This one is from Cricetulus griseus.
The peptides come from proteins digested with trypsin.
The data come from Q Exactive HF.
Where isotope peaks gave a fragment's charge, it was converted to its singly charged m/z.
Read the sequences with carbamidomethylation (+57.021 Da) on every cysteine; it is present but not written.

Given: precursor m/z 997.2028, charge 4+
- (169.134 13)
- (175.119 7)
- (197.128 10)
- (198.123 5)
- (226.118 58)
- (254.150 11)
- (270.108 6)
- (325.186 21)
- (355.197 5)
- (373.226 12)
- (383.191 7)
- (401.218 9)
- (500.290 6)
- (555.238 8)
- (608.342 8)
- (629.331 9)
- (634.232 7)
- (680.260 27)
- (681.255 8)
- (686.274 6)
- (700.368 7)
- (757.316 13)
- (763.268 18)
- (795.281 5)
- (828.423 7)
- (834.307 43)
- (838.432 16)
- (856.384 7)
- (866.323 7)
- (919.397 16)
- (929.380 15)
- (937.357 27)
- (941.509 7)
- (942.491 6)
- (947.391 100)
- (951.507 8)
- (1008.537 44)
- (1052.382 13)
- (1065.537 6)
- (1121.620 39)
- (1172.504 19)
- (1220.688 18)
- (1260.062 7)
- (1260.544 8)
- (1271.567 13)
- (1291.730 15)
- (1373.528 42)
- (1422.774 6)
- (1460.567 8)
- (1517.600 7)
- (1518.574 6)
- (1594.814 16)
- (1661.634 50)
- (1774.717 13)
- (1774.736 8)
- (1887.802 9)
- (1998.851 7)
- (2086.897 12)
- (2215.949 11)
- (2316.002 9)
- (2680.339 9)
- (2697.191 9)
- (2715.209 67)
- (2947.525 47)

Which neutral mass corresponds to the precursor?
That works out to 3984.782 Da: (m/z − 1.00728) × 4.

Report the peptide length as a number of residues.
Residue count: 38.

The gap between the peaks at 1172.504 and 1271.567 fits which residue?
The peaks are 99.063 apart, matching valine (V) with residue mass 99.068.

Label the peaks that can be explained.
947.39: b8, 2715.21: y27, 226.12: PQ internal, 1661.63: y17, 834.31: b7, 1373.53: y13, 680.26: y6, 937.36: y9, 325.19: PQV internal, 1172.50: b10, 763.27: b6, 919.40: a8, 929.38: b8-H2O, 1271.57: b11, 1774.72: y18, 169.13: VP-CO internal, 1052.38: y10, 2086.90: y21, 2215.95: y22, 254.15: PVG internal, 197.13: VP internal, 2697.19: y27-H2O, 629.33: PVGFVE internal, 1887.80: y19, 401.22: PVGF internal, 1460.57: y14, 1260.06: y25^2, 866.32: y8, 1517.60: y15, 1998.85: y20-NH3, 175.12: y1, 634.23: b5, 795.28: y7, 198.12: PQ-CO internal

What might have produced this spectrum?
HSDYMEALPQVPVGFVEAQLLGSGSPSHDAADCGGCAR [confident, 99%]

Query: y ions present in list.
y1, y6, y7, y8, y9, y10, y13, y14, y15, y17, y18, y19, y21, y22, y25 and y27.

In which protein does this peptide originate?
Golgi reassembly-stacking protein 1 (I79_013218, G3HQW2), residues 255 to 292 (other genes whose proteins hold it: 1).

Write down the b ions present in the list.
b5, b6, b7, b8, b10 and b11.